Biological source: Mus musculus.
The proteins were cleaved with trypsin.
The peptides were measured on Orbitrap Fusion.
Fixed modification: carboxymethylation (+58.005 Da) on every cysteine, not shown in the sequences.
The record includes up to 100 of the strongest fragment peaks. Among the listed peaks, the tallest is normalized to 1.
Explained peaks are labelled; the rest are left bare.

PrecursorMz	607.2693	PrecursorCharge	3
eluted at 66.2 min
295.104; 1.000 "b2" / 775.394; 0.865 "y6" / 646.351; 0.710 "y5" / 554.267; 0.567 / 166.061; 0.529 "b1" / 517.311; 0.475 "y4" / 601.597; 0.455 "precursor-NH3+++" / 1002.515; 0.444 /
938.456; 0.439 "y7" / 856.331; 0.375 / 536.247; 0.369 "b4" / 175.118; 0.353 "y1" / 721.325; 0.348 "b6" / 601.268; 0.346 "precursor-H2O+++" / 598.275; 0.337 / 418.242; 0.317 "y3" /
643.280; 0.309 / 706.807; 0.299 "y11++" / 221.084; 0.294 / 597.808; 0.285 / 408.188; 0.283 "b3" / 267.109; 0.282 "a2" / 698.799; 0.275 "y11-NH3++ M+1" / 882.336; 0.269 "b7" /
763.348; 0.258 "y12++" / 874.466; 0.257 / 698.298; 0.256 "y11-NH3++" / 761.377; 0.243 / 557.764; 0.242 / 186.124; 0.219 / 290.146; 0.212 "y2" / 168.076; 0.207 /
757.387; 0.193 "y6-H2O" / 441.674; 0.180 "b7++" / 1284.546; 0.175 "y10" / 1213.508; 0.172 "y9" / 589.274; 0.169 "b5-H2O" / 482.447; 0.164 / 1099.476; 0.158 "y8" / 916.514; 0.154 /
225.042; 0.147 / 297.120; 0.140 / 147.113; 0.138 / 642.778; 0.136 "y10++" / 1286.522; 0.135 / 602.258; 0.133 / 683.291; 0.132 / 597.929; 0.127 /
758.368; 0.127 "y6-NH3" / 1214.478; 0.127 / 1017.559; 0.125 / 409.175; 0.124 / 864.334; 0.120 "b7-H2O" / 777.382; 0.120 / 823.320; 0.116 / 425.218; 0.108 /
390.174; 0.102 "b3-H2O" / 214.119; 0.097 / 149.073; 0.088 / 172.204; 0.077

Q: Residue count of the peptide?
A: 14 residues long.

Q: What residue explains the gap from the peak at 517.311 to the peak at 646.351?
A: The step is 129.040; glutamate (E) has residue mass 129.043 and matches it.

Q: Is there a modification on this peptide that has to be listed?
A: Yes, it is modified: formylation on the N-terminus.

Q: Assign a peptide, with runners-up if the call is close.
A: [Formyl]-HELQANCYEEVKDR
Match probability: 0.90
Close rivals: none

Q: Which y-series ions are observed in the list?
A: y1, y2, y3, y4, y5, y6, y7, y8, y9, y10, y11 and y12.

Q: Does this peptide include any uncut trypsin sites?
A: 1 left uncut: after K12.